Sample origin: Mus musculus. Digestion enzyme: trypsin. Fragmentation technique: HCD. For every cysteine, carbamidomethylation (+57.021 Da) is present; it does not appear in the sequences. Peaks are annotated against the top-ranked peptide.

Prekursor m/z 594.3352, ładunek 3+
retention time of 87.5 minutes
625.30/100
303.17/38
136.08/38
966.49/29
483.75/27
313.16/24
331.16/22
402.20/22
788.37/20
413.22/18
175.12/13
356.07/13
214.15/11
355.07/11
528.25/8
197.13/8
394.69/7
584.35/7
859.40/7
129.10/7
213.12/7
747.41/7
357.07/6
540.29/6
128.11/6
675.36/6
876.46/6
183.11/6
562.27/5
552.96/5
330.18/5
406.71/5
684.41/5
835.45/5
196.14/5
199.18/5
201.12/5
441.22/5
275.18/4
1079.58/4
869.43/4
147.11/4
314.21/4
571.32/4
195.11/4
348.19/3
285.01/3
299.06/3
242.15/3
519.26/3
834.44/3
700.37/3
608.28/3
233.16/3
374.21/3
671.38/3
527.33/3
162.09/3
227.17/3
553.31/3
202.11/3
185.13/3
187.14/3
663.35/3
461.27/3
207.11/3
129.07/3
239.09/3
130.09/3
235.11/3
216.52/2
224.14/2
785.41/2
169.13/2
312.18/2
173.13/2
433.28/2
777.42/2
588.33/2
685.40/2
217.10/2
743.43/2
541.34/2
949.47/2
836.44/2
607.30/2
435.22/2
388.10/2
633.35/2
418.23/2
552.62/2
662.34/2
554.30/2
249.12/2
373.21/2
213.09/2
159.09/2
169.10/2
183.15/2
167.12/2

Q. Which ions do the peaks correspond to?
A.
y1+ +R 175.12
y4+ +NCI 562.27
y5+ +I 675.36
y6++ +H 406.71
y7+ +G 869.43
y7++ 435.22
y8+ +P 966.49
y8++ 483.75
y9+ +I 1079.58
y9++ 540.29
b2+ +QI 242.15
y8-NH3+ 949.47
b2-H2O+ 224.14
b5-H2O+ 571.32
b6-H2O+ 684.41
a2+ 214.15
p-H2O+++ 588.33
internal SLI 314.21
internal IFS-H2O 330.18
internal IFS 348.19
internal IFSL 461.27

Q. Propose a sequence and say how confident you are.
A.
  QIFSLIIPGHINCIR - 99%

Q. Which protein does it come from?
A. DNA-directed RNA polymerase II subunit RPB1 (Polr2a, P08775), residues 590 to 604.

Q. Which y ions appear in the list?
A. y1, y4, y5, y6, y7, y8 and y9.